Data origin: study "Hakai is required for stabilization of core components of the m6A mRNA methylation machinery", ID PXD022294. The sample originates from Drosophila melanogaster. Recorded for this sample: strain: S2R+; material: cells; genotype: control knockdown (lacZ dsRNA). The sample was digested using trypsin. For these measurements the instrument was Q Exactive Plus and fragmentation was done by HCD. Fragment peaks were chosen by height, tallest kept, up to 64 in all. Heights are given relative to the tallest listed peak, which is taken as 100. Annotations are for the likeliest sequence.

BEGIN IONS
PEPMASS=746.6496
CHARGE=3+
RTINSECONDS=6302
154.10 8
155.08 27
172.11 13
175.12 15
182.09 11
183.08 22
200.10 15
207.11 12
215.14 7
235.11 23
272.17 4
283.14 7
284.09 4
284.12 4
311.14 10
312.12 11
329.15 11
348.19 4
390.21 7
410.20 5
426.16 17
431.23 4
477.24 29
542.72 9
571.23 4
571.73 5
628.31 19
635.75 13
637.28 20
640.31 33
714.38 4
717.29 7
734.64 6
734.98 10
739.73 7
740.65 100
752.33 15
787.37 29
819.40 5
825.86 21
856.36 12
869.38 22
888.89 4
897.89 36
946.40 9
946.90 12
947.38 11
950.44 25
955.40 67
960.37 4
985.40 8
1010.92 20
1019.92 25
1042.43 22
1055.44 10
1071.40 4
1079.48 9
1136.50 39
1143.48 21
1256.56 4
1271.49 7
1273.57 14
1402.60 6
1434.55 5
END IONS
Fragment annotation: y1 +R (175.12), y3 +SQ (390.21), y4 +S (477.24), y5 +Y (640.31), y6 +F (787.37), y7 +Y (950.44), y8 +E (1079.48), y9 +G (1136.50), y10 +H (1273.57), y10^2 (637.28), y11 +E (1402.60), y12^2 +T (752.33), y13^2 +F (825.86), y14^2 +S (869.38), y15^2 +G (897.89), y16^2 +N[Deamidated] (955.40), y17^2 +E (1019.92), y18^2 +A (1055.44), b2 +QA (200.10), b3 +E (329.15), y15-H2O^2 (888.89), y16-H2O^2 (946.40), y16-NH3^2 (946.90), y17-H2O^2 (1010.92), b2-H2O (182.09), b2-NH3 (183.08), b3-H2O (311.14), b3-NH3 (312.12), b4-H2O (426.16), b7-H2O (717.29), b9-H2O (947.38), b10-H2O^2 (542.72), b11-H2O^2 (571.23), b12-NH3 (1271.49), b12-H2O^2 (635.75), b13-NH3 (1434.55), a2 (172.11), precursor-H2O^3 (740.65), internal SF-CO (207.11), internal SF (235.11), b11-H2O^2 13C (571.73)
What it could be:
  QAEN[Deamidated]GSFTEHGEYFYSSQR [99%]
PTMs: deamidation on N4
Share of listed intensity explained: 79%
Precursor neutral mass: 2236.927 Da
Residues the ladder does not order: S17-Q18